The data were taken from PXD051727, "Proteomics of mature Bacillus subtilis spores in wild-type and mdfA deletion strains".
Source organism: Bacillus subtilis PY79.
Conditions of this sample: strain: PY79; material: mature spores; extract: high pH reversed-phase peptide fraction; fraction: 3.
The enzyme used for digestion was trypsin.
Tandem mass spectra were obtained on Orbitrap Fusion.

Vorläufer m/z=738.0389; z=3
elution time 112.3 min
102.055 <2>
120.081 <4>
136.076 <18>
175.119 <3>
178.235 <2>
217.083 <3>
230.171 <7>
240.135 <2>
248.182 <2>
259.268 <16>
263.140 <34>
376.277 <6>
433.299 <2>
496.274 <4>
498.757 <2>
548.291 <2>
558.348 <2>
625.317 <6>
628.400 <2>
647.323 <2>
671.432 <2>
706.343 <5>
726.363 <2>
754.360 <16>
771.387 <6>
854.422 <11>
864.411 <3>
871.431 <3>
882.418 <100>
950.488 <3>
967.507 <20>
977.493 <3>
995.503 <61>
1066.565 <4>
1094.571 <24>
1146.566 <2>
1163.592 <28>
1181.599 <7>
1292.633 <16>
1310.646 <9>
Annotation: y2 +PF at 263.140, b2 +(tmt)-EH at 496.274, b3 +E at 625.317, b4 +E at 754.360, b5 +Q at 882.418, b6 +I at 995.503, b7 +V at 1094.571, b8 +S at 1181.599, b9 +E at 1310.646, b5-H2O at 864.411, b6-H2O at 977.493, b8-H2O at 1163.592, b9-H2O at 1292.633, a4 at 726.363, a5 at 854.422, a6 at 967.507, int. SE at 217.083, immonium E at 102.055, immonium F at 120.081, immonium Y at 136.076, intact tag at 230.171
First choice: (tmt)-EHEEQIVSEILSYYPF 99%
Calculated mass: 2211.0939 Da; Backbone bonds with an ion: 9 of 15; Source protein: Spore coat protein S (cotS, P46914); Residues: 5-20; Protein's organism: Bacillus subtilis; Measured neutral mass: 2211.095 Da; Peptide ends: one end was not made by the enzyme; Order not shown by the fragments: E1-H2, I10-Y14, P15-F16